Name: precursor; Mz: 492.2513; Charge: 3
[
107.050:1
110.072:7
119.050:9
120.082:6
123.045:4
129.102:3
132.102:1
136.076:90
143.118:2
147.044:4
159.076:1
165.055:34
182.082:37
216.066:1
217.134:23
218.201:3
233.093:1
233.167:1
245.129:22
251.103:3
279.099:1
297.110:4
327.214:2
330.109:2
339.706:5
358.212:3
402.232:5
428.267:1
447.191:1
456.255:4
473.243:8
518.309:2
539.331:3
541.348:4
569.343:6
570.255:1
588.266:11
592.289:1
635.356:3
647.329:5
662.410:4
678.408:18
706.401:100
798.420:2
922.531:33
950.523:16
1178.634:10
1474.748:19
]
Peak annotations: 182.082: y1 +Y; 297.110: y2 +D; 327.214: b3 +AVR; 456.255: b4 +E; 569.343: b5 +I; 706.401: b6 +H; 402.232: b7++ +P; 950.523: b8 +F; 1178.634: b10 +ID; 647.329: b11++ +D; 279.099: y2-H2O; 143.118: a2; 541.348: a5; 678.408: a6; 922.531: a8; 217.134: int. PF-CO; 245.129: int. PF; 358.212: int. PFI; 473.243: int. PFID; 588.266: int. PFIDD; 110.072: imm. H; 120.082: imm. F; 136.076: imm. Y
Candidate: AVREIHPFIDDY (99%)
Modifications: none
Theoretical neutral mass: 1473.7252 Da
Precursor error: +4.6 ppm
Matched intensity: 79%
Bond coverage: 8 of 11
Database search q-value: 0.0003
From protein: DNA-directed RNA polymerase I subunit RPA1 (POLR1A, O95602)
Residues whose order the peaks leave open: A1-R3, I9-D10

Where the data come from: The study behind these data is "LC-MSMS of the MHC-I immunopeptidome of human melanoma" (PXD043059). Source organism: Homo sapiens. Experimental condition: extract: MHC class I immunoprecipitated peptides. Digestion enzyme: none used. Instrument = orbitrap.